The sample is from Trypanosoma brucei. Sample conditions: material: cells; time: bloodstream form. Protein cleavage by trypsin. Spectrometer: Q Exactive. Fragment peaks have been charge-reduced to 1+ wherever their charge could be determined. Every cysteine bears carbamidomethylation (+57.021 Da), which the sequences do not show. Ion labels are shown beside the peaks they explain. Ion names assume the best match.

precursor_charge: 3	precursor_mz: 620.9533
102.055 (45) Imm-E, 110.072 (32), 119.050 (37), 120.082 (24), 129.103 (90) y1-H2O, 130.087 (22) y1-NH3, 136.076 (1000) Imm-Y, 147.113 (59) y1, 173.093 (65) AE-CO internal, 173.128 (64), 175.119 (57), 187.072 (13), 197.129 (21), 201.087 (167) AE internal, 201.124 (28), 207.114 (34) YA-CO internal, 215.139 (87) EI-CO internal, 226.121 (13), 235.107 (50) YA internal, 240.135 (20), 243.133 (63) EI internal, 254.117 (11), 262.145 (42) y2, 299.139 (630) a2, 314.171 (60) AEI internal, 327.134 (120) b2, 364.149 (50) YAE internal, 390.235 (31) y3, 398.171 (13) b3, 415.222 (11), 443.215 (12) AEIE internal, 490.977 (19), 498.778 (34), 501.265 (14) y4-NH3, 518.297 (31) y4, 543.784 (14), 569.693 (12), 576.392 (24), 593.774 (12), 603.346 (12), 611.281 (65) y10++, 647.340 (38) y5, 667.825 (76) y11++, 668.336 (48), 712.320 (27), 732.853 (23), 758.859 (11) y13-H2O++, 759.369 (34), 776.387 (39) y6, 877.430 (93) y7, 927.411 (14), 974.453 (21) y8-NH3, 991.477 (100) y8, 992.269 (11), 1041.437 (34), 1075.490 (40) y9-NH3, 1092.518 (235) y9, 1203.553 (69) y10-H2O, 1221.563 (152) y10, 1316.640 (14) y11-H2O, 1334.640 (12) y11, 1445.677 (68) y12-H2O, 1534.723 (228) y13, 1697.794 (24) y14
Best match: YYAEIETNTEEQKDK - 0.99
Mods: none
Theoretical neutral mass: 1859.8425 Da
Intensity explained: 86%
Bond coverage: 14 of 14
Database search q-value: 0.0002
From protein: 14-3-3-like protein, putative (Tb11.02.4700, Q384Y3)
Protein positions: 136-150
Organism: Trypanosoma brucei
Precursor neutral mass: 1859.838 Da
Order taken from the database: none